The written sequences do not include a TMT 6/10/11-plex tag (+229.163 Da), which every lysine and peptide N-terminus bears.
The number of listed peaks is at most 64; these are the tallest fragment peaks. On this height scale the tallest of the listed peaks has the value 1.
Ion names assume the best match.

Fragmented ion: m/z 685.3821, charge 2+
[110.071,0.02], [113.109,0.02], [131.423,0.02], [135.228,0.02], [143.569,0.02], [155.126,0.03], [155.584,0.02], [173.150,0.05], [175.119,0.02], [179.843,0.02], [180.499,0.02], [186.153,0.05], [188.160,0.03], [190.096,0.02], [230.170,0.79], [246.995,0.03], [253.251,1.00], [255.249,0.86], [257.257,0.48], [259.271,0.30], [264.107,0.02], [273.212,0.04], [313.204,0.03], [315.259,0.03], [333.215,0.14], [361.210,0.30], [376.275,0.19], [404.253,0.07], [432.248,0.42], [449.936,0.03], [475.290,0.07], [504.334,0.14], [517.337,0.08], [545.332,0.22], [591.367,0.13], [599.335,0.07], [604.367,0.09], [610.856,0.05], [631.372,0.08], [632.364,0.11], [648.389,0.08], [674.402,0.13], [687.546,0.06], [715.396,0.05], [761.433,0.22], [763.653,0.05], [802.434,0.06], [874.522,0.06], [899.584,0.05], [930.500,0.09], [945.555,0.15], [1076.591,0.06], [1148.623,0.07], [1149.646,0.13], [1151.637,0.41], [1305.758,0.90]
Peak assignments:
376.28,y1+
504.33,y2+
591.37,y3+
361.21,b1+
432.25,b2+
545.33,b3+
632.36,b4+
674.40,y4-CH4SO+
761.43,y5-CH4SO+
874.52,y6-CH4SO+
945.56,y7-CH4SO+
715.40,b5-CH4SO+
802.43,b6-CH4SO+
333.22,a1+
404.25,a2+
517.34,a3+
604.37,a4+
230.17,intact tag
Peptide: MALSM(ox)SQK (firm)
Modified residues: oxidation on M5
Chemical formula: C52[13C]8H106N12[15N]2O17S2
Theoretical neutral mass: 1368.7511 Da
Explained intensity: 39%
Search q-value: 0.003
Precursor neutral mass: 1368.750 Da
Residues the ladder does not order: none

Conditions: Source organism: Lathyrus oleraceus subsp. oleraceus. The digest was prepared with trypsin. MS instrument: Q Exactive.